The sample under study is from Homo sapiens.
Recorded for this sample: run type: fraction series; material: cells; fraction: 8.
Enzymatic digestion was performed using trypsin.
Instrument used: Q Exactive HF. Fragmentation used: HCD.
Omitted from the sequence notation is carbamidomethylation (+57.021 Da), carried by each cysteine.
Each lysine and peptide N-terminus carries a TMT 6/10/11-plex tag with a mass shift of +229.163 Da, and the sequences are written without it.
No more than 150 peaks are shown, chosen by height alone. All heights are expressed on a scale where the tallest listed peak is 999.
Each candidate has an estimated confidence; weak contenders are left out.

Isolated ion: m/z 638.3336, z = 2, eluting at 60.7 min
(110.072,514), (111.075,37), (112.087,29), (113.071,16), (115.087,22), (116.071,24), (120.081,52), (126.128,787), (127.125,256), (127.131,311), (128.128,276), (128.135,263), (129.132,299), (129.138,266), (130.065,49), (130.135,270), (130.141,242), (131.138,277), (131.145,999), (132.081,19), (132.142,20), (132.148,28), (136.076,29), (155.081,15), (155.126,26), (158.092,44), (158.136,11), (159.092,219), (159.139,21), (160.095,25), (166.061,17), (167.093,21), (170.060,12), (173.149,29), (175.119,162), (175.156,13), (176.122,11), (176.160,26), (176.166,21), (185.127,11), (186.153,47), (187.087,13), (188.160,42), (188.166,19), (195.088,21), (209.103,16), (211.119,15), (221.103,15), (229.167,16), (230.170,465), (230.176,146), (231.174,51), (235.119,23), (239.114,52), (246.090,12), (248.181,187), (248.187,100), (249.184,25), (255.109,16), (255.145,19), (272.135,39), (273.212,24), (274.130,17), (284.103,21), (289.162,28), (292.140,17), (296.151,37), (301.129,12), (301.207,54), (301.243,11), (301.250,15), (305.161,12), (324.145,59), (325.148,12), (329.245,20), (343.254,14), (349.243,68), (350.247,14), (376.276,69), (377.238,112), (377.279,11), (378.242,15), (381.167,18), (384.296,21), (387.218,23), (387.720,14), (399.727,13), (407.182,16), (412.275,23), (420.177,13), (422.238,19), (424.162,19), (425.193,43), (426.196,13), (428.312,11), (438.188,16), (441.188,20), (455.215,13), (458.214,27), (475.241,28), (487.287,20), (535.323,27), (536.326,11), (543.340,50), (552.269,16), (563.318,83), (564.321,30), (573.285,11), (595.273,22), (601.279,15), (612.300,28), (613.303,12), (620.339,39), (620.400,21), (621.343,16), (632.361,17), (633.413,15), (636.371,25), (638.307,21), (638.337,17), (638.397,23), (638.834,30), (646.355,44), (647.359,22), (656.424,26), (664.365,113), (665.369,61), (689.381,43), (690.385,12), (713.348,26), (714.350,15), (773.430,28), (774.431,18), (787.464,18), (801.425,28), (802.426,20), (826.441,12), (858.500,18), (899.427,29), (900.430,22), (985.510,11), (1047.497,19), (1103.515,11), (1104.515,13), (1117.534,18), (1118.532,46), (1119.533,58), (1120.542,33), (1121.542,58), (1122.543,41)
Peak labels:
175.12: y1
289.16: y2
475.24: y3
612.30: y4
713.35: y5
899.43: y6
377.24: b1
563.32: b2
664.37: b3
801.43: b4
158.09: y1-NH3
272.14: y2-NH3
458.21: y3-NH3
595.27: y4-NH3
646.36: b3-H2O
349.24: a1
535.32: a2
636.37: a3
773.43: a4
638.34: p²⁺
407.18: int WTH-H2O
425.19: int WTH
438.19: int HWN
110.07: immonium H
112.09: immonium R-NH3
120.08: immonium F
159.09: immonium W
230.17: tag ion
126.13: reporter ion
127.13: reporter ion
127.13: reporter ion
128.13: reporter ion
128.14: reporter ion
129.13: reporter ion
129.14: reporter ion
130.14: reporter ion
130.14: reporter ion
131.14: reporter ion
131.15: reporter ion
111.08: immonium H isotope
132.14: reporter ion isotope
132.15: reporter ion isotope
160.10: immonium W isotope
176.12: y1 isotope
231.17: tag ion isotope
350.25: a1 isotope
378.24: b1 isotope
426.20: int WTH isotope
536.33: a2 isotope
564.32: b2 isotope
613.30: y4 isotope
647.36: b3-H2O isotope
665.37: b3 isotope
714.35: y5 isotope
774.43: a4 isotope
802.43: b4 isotope
900.43: y6 isotope
Putative IDs:
  FWTHWNR (0.99)
PTMs: only the fixed ones
Chemical formula: C59[13C]4H83N16[15N]O12
Error: +1.2 ppm
Matched intensity: 74%
Bonds covered: 6 of 6
Protein: Splicing factor 3A subunit 2 (SF3A2, Q15428)
Position in protein: 195-201
Precursor neutral mass: 1274.653 Da
Residues whose order the peaks leave open: none